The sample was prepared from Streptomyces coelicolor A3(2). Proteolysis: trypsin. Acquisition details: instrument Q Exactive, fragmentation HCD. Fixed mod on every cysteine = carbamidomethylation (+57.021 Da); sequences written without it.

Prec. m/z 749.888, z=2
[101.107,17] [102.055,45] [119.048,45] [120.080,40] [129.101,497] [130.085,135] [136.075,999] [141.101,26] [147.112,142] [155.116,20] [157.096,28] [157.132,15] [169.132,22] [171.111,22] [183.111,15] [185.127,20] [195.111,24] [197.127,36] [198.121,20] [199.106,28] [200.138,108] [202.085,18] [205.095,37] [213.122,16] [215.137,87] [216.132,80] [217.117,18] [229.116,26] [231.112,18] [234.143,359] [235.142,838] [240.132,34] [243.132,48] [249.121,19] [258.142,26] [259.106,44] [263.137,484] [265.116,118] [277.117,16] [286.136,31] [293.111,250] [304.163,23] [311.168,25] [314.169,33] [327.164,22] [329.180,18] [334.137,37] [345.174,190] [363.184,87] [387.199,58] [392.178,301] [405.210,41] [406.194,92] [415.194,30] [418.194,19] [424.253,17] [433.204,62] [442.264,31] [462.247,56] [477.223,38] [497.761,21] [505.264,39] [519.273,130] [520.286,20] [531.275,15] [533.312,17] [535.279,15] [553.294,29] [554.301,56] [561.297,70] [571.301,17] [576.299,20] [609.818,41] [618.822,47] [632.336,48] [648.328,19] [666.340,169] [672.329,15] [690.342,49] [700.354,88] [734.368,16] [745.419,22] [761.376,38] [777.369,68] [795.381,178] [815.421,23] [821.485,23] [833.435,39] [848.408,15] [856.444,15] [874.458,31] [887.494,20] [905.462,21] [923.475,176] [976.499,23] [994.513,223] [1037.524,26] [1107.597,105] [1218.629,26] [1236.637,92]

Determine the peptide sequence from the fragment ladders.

The precursor sits at m/z 749.888 with charge 2+, so the neutral mass is 1497.761 Da.

From a start of water plus a proton (19.018), the y ions read from the C-terminal end:
y1 147.112: +128.094 = K
y2 234.143: +87.031 = S
y3 363.184: +129.041 = E
y? 519.273: +156.089 = possibly R, or G + V (order not shown)
y? 666.340: +147.067 = F
y? 795.381: +129.041 = E
y? 923.475: +128.094 = K
y? 994.513: +71.038 = A
y? 1107.597: +113.084 = L/I
y? 1236.637: +129.040 = E
Subtract the last y ion from the whole peptide (MH+): 262.13 = possibly V + Y (order not shown)

b ladder, read from the N-terminal end, beginning with a proton (1.007):
b2 263.137: +262.130 = possibly V + Y (order not shown)
b3 392.178: +129.041 = E
b4 505.264: +113.086 = L/I
b5 576.299: +71.035 = A
b7 833.435: +257.136 = possibly A + W, or E + K, or R + T (order not shown)
b9 1037.524: +204.089 = possibly F + G (order not shown)

The complement of y 519.273 lies 57.02 from b 1037.524: G
The complement of y 363.184 lies 99.07 from b 1037.524: V

Partial sequence: [262.130]ELAKEFGVESK. Mass does not tell L from I, so L stands for either.

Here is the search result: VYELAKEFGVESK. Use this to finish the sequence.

VY accounts for the 262.130 gap (calc. 262.132).
Peptide mass: 1497.772 Da (calculated).

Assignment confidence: 99%
Assigned peaks: y1 = 147.112; y2 = 234.143; y3 = 363.184; y5 = 519.273; y6 = 666.340; y7 = 795.381; y8 = 923.475; y9 = 994.513; y9²⁺ = 497.761; y10 = 1107.597; y10²⁺ = 554.301; y11 = 1236.637; y11²⁺ = 618.822; y12²⁺ = 700.354; b2 = 263.137; b3 = 392.178; b4 = 505.264; b5 = 576.299; b7 = 833.435; b9 = 1037.524; y1-H2O = 129.101; y1-NH3 = 130.085; y2-H2O = 216.132; y2-NH3 = 217.117; y3-H2O = 345.174; y6-H2O = 648.328; y7-H2O = 777.369; y8-H2O = 905.462; y9-H2O = 976.499; y11-H2O = 1218.629; y11-H2O²⁺ = 609.818; b7-H2O = 815.421; a2 = 235.142; internal GV = 157.096; internal LA-CO = 157.132; internal LA = 185.127; internal AK = 200.138; internal FG = 205.095; internal EL-CO = 215.137; internal VE = 229.116; internal KE-H2O = 240.132; internal EL = 243.132; internal EF-CO = 249.121; internal KE = 258.142; internal EF-H2O = 259.106; internal YE-CO = 265.116; internal EF = 277.117; internal GVE = 286.136; internal YE = 293.111; internal FGV = 304.163; internal AKE-H2O = 311.168; internal ELA = 314.169; internal AKE = 329.180; internal EFG = 334.137; internal KEF-H2O = 387.199; internal KEF = 405.210; internal YEL = 406.194; internal EFGV = 433.204; internal ELAK = 442.264; immonium K = 101.107; immonium E = 102.055; immonium F = 120.080; immonium Y = 136.075